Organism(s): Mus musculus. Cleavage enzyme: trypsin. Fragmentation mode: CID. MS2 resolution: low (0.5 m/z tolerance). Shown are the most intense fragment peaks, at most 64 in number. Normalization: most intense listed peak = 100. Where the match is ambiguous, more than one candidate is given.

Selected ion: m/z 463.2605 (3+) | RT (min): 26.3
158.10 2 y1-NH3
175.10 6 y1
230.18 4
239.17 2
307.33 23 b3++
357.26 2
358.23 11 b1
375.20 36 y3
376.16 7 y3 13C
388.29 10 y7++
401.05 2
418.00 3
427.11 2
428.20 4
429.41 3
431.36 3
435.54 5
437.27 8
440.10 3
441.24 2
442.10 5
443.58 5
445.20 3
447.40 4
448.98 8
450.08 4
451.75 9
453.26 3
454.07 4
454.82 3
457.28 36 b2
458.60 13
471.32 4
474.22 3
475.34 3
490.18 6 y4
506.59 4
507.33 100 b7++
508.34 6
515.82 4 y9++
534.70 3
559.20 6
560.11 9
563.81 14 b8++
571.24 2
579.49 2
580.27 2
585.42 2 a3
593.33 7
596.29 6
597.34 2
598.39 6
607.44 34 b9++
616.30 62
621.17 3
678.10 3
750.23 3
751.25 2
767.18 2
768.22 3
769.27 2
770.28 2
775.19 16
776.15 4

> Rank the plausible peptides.
[TMT6plex]-QVRPGMDLSR 99%

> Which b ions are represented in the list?
b1, b2, b3, b7, b8 and b9.